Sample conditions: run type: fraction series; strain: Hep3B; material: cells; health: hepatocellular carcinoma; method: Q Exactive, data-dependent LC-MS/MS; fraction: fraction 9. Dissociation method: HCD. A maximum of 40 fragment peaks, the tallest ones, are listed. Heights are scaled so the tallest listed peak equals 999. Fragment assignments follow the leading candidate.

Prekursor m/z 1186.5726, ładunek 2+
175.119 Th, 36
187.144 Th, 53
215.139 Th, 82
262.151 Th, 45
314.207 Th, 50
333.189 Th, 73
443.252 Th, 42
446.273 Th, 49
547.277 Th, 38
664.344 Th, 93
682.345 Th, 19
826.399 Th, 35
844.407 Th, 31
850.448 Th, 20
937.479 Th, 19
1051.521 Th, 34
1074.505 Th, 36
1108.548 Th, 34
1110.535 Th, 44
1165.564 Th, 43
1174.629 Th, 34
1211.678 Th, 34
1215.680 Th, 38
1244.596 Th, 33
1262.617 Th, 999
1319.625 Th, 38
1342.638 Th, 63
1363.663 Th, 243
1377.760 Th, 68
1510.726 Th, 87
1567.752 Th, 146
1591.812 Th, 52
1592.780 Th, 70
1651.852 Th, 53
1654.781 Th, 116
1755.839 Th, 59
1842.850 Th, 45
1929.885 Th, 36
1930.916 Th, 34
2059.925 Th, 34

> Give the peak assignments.
175.119  y1
262.151  y2
333.189  y3
446.273  y4
664.344  y6
850.448  y8
937.479  y9
1051.521  y11
1108.548  y12
1165.564  y13
1262.617  y14
1363.663  y15
682.345  y15²⁺
1510.726  y16
1567.752  y17
1654.781  y18
1755.839  y19
1842.850  y20
1929.885  y21
215.139  b2
314.207  b3
443.252  b4
1110.535  b11
1244.596  y14-H2O
844.407  b9-H2O
187.144  a2

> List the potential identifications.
{"TLVESSTSGFTPGGGGSSVSMIASR": "near certain, 99%"}